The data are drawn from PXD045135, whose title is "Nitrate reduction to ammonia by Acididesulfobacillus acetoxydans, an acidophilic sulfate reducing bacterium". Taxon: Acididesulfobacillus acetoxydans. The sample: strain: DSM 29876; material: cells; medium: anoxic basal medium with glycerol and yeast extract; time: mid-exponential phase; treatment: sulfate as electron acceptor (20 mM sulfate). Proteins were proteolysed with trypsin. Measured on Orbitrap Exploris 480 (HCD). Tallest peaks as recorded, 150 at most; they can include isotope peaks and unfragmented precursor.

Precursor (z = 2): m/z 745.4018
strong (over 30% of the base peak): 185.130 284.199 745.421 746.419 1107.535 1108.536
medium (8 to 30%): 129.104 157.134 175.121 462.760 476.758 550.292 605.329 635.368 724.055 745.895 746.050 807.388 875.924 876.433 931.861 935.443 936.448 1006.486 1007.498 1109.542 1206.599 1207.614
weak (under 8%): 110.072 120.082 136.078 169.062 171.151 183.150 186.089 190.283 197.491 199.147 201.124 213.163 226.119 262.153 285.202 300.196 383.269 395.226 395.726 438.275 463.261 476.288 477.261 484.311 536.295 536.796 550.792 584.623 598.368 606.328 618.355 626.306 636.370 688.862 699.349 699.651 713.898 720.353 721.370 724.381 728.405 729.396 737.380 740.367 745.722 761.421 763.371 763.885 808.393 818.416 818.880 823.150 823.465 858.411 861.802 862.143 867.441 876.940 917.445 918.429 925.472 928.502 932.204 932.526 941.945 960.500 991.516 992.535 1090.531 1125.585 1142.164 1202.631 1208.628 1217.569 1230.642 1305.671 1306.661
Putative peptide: ALVVTAQSDETISR - 99%
PTMs: none
Mass error: +7.2 ppm
Intensity explained: 38%
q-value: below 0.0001
Protein: Large ribosomal subunit protein uL4 (rplD, A0A8S0WEH9)
Protein positions: 152-165
Explained peaks: 157.13 is a2; 171.15 is internal VV-CO; 175.12 is y1; 185.13 is b2; 199.15 is internal VV; 201.12 is internal VT; 213.16 is internal LV; 262.15 is y2; 284.20 is b3; 285.20 is b3 iso1; 300.20 is internal VVT; 383.27 is b4; 476.29 is y4; 484.31 is b5; 605.33 is y5; 606.33 is y5 iso1; 720.35 is y6; 807.39 is y7; 808.39 is y7 iso1; 917.45 is y8-H2O; 918.43 is y8-NH3; 935.44 is y8; 936.45 is y8 iso1; 1006.49 is y9; 1007.50 is y9 iso1; 1107.54 is y10; 1108.54 is y10 iso1; 1109.54 is y10 iso2; 1206.60 is y11; 1305.67 is y12